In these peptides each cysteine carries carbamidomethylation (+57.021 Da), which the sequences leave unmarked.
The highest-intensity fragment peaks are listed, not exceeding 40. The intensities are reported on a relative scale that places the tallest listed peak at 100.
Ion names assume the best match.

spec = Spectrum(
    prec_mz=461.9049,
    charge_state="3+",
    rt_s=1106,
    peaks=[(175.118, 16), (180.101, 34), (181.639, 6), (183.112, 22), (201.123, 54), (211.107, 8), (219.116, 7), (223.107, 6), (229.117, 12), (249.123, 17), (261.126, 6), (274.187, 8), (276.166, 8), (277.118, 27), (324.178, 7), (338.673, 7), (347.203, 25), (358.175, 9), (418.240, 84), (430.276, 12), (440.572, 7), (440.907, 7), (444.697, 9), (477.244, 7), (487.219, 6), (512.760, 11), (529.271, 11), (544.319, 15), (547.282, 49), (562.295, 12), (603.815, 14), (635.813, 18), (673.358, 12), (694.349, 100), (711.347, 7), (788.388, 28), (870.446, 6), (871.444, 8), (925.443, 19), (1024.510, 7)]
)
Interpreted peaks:
y7: 788.388
y8: 925.443
y11 2+: 635.813
y1: 175.118
y5: 544.319
y11-CH4SO 2+: 603.815
y6: 673.358
y10 2+: 562.295
y4: 430.276
y9 2+: 512.760
y2: 274.187
y9: 1024.510
b6: 711.347
parent-CH4SO 3+ M+1: 440.907
parent-CH4SO 3+: 440.572
b2: 261.126
Call: LM[Oxidation]VVHDENGVVR [99%]
Molecular formula: C58H98N18O19S
Precursor error: -3.4 ppm
Share of listed intensity explained: 27%
Backbone bonds with an ion: 10 of 11
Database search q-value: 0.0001
Protein match: Iron transporter SMF3 (SMF3, Q12078)
Precursor neutral mass: 1382.693 Da
Looks chimeric with: EVFEAATR, charge 2, m/z 461.73; its peaks: b2 229.117, y2 276.166, y3 347.203, y4 418.240, y5 547.282, y6 694.349

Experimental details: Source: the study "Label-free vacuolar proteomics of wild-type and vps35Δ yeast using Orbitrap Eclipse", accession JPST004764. The sample under study is from Saccharomyces cerevisiae. Vacuole isolation from stationary-phase cells; digestion with the Preomics iST kit; label-free DDA on an Orbitrap Eclipse with FAIMS (-45/-65 V); Proteome Discoverer search against UniProt yeast, 1% FDR. Conditions of this sample: strain: BY4741; material: isolated vacuoles; genotype: vps35 deletion; time: stationary phase. Protease: trypsin. Instrument and fragmentation method: Orbitrap Eclipse, HCD.